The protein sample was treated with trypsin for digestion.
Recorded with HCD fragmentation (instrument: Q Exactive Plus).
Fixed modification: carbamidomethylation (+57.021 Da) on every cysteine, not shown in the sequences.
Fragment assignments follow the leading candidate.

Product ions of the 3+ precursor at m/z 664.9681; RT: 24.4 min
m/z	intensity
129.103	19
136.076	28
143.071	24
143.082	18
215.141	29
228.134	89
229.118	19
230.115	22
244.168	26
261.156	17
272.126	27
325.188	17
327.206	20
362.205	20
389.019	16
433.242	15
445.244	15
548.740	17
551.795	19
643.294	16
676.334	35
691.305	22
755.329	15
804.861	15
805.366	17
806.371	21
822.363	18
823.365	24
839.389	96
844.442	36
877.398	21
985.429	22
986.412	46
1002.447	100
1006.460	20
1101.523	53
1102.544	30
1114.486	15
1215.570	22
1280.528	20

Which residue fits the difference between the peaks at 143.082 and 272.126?
The difference is 129.044, which corresponds to glutamate (E), residue mass 129.043.

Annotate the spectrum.
643.294: y5
806.371: y6 +Y
877.398: y7 +A
1006.460: y8 +E
1280.528: y10 +NC
755.329: y12++ +TQ
804.861: y13++ +V
143.082: b2 +AA
272.126: b3 +E
136.076: imm. Y
805.366: y13++ isotope

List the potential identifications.
1. AAELVTQNCEAYEAHMR - 0.99

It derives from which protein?
Selenocysteine lyase (SCLY, Q96I15), residues 308 to 324.